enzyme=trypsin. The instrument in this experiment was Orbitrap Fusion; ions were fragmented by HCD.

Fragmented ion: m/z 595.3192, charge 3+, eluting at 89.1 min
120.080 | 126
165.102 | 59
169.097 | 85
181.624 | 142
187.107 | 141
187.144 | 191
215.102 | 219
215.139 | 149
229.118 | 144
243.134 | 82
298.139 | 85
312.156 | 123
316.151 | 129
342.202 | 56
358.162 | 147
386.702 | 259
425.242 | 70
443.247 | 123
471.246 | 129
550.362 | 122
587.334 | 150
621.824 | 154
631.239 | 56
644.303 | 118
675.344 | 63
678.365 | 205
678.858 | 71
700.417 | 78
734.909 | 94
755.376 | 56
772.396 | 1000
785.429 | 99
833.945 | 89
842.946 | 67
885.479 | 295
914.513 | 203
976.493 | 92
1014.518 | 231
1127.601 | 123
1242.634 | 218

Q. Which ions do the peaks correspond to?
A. 187.107 -> a2+, 187.144 -> internal-TL-CO, 215.102 -> b2+, 215.139 -> internal-TL, 229.118 -> internal-LD, 243.134 -> internal-LE, 298.139 -> b3-H2O+, 316.151 -> b3+, 342.202 -> internal-LLD, 358.162 -> internal-DLE, 386.702 -> y6++, 443.247 -> y7++, 471.246 -> internal-LDLE, 621.824 -> y10++, 675.344 -> y5+, 678.365 -> y11++, 734.909 -> y12++, 755.376 -> y6-NH3+, 772.396 -> y6+, 785.429 -> y13++, 833.945 -> y14-H2O++, 842.946 -> y14++, 885.479 -> y7+, 1014.518 -> y8+, 1127.601 -> y9+, 1242.634 -> y10+

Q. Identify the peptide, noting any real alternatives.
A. VDTLLDLELPEENRK
Estimated probability: 0.99
Runners-up: none found